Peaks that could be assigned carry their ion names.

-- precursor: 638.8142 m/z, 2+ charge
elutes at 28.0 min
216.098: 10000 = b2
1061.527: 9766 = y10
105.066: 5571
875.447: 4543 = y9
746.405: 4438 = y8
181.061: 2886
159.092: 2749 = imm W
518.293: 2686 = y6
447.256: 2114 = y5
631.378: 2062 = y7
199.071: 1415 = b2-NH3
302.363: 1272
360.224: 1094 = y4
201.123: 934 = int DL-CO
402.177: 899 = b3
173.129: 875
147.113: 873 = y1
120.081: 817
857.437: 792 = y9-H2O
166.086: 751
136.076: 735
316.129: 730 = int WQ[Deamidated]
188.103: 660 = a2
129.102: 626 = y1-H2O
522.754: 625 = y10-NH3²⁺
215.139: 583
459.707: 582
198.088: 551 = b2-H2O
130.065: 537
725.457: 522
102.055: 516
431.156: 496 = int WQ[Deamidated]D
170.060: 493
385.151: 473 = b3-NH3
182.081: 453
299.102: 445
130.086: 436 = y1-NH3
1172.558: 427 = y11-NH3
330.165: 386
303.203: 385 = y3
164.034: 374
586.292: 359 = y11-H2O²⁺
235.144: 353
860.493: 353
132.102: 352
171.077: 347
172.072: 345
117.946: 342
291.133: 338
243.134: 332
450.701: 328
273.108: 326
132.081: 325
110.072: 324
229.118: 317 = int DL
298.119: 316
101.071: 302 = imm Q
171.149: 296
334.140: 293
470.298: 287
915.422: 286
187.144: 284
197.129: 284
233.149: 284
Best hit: SQWQ[Deamidated]DLASGGVK
Match confidence: secure, 99%
Modified residues: deamidation on Q4; Molecular formula: C55H85N15O20; Calculated monoisotopic mass: 1275.6095 Da; Share of listed intensity explained: 68%; Cleavages seen: 9 of 11; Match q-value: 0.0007; Precursor neutral mass: 1275.614 Da; Residues whose order the peaks leave open: S1-Q2, G10-V11

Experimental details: Sample origin: Legionella pneumophila. Peptides were produced with trypsin as the protease. The instrument in this experiment was Q Exactive; ions were fragmented by HCD.